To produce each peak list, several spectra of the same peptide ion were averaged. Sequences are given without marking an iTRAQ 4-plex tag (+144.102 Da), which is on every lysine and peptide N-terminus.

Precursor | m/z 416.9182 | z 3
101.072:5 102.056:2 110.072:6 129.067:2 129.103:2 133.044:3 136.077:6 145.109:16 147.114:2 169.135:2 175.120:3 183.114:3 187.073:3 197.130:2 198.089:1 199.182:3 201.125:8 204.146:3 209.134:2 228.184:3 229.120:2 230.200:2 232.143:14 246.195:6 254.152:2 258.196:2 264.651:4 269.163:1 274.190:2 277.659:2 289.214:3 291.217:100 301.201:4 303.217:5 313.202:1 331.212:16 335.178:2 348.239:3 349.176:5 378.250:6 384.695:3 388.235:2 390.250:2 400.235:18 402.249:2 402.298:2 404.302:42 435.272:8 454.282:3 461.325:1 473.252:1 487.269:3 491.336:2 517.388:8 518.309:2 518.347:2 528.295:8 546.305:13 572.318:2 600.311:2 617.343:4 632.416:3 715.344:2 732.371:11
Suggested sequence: SVSQADLIK - 99%
Molecular formula: C49[13C]6H97N13[15N]2O17
Calculated monoisotopic mass: 1247.7329 Da
Intensity explained: 71%
Bonds covered: 7 of 8
Matched peaks: 291.22 -> y1; 404.30 -> y2; 400.24 -> b3-H2O; 145.11 -> cleaved tag; 331.21 -> b2; 232.14 -> b1; 546.31 -> b4; 732.37 -> b6; 201.13 -> internal-DL-CO; 528.30 -> b4-H2O; 517.39 -> y3; 303.22 -> a2; 101.07 -> Imm-Q; 617.34 -> b5; 632.42 -> y4; 204.15 -> a1; 187.07 -> internal-AD; 518.31 -> a4; 715.34 -> b6-NH3; 600.31 -> b5-NH3; 390.25 -> a3; 229.12 -> internal-DL; 274.19 -> y1-NH3; 313.20 -> b2-H2O

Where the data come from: The sample comes from Plasmodium falciparum. Fragmentation = HCD.